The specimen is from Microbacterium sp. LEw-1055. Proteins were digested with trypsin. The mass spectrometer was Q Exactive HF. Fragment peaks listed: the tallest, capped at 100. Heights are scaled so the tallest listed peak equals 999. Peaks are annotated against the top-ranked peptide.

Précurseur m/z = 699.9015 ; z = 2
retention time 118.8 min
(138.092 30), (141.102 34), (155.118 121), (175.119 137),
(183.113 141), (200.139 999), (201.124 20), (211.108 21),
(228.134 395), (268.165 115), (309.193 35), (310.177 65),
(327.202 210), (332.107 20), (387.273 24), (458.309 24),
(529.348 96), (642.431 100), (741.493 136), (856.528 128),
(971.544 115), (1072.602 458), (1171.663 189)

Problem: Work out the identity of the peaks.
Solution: 175.119: y_1 +R, 387.273: y_3 +LV, 458.309: y_4 +A, 529.348: y_5 +A, 642.431: y_6 +L, 741.493: y_7 +V, 856.528: y_8 +D, 971.544: y_9 +D, 1072.602: y_10 +T, 1171.663: y_11 +V, 228.134: b_2 +NL, 327.202: b_3 +V, 211.108: b_2-NH3, 309.193: b_3-H2O, 310.177: b_3-NH3, 200.139: a_2, 183.113: internal VT-H2O, 201.124: internal VT, 332.107: internal TDD

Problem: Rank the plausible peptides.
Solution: NLVTDDVLAALVR
Certainty: confident, 99%
Runners-up: none close